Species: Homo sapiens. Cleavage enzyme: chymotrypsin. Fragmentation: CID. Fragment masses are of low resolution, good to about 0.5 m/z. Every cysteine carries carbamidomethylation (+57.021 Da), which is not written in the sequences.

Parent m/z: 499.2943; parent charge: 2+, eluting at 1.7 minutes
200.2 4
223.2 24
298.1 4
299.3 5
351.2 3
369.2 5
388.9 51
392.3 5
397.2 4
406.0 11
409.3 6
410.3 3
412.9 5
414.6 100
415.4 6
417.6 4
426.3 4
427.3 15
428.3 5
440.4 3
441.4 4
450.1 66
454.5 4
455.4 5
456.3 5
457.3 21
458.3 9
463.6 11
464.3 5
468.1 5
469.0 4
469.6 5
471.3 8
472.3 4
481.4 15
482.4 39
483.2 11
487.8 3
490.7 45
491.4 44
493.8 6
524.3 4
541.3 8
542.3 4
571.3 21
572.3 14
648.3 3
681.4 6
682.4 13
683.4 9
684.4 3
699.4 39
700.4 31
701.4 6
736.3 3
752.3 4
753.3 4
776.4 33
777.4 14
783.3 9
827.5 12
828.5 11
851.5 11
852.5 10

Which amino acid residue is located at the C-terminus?
Lysine (K)

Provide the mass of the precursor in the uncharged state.
By the relation M = (m/z − 1.00728) × 2, M is 996.574 Da.

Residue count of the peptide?
It contains 9 residues.

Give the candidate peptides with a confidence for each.
* VAKQNPNVK | confident

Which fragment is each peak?
299.3	b3
409.3	b4-H2O
414.6	y7++
427.3	b4
428.3	b4 isotope
450.1	y8++
457.3	y4
458.3	y4 isotope
490.7	parent-H2O++
524.3	b5-NH3
541.3	b5
542.3	b5 isotope
571.3	y5
681.4	y6-H2O
682.4	y6-NH3
699.4	y6
827.5	y7
851.5	b8